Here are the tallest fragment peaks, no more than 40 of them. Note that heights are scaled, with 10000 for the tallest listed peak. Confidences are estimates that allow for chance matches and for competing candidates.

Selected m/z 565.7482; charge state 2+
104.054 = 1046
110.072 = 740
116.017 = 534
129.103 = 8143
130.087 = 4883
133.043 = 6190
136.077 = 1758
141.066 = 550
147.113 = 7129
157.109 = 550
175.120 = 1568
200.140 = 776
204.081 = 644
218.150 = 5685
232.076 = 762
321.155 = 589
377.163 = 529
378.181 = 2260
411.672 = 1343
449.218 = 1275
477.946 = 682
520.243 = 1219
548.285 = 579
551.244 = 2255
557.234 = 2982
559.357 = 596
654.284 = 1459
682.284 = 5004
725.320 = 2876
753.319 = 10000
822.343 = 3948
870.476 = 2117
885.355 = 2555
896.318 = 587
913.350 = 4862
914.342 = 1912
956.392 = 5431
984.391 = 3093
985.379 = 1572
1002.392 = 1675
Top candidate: RFC[+57.0215]SMAC[+57.0215]AK
Certainty: 0.99
Close rivals: none close
Calculated mass: 1129.4831 Da
Precursor error: -1.1 ppm
Intensity explained: 79%
Cleavages seen: 5 of 8
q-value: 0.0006
Protein: Polyhomeotic-like protein 2 (PHC2, Q8IXK0)
Protein's organism: Homo sapiens
Assignments: b6 (753.319) | y1-H2O (129.103) | y1 (147.113) | imm. C(cam) (133.043) | y2 (218.150) | a8 (956.392) | b5 (682.284) | y1-NH3 (130.087) | b7 (913.350) | b8 (984.391) | precursor-NH3^2+ (557.234) | a6 (725.320) | a7 (885.355) | y3 (378.181) | b4 (551.244) | a5 (654.284) | y4 (449.218) | imm. M (104.054) | y2-H2O (200.140) | int AC[+57.0215] (232.076) | int AC[+57.0215]-CO (204.081) | b7-NH3 (896.318) | b6^2+ (377.163)

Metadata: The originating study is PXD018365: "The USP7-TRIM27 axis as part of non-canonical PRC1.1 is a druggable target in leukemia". The sample was taken from Homo sapiens. Recorded for this sample: strain: K562; genotype: expressing GFP-RING1B; treatment: vehicle (DMSO); extract: GFP-Trap pull-down. Digestion enzyme: trypsin. Tandem mass spectra were obtained on Q Exactive by means of HCD fragmentation.